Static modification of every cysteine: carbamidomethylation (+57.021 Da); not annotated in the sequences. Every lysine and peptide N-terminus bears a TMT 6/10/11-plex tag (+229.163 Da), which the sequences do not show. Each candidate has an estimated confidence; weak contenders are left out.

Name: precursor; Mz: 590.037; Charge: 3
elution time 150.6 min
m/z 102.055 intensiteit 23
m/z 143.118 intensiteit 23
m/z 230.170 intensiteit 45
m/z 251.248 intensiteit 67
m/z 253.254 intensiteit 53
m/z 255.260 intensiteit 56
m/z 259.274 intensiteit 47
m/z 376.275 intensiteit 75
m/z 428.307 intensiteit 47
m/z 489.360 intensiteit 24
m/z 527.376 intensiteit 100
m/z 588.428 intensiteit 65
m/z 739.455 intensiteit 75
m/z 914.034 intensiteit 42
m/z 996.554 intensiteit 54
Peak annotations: 376.28 = y1; 489.36 = y2; 588.43 = y3; 428.31 = b2; 527.38 = b3; 739.46 = b5; 996.55 = b8; 102.06 = imm. E; 230.17 = whole tag
Putative IDs:
1. VVVPDEAGLAVLK - almost certain, 99%
Calculated monoisotopic mass: 1767.0912 Da
Share of listed intensity explained: 64%
Bond coverage: 7 of 12
Protein: Uncharacterized protein (MGAL_10B071818, A0A8B6D982)
Protein's organism: Mytilus galloprovincialis
Observed mass: 1767.089 Da
Order not shown by the fragments: V1-V2, P4-D5, E6-G8, L9-A10

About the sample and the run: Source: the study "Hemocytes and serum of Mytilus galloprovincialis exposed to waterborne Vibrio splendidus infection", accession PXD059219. Taxon: Mytilus galloprovincialis. Digest: trypsin. Note that the instrument was LTQ Orbitrap Elite.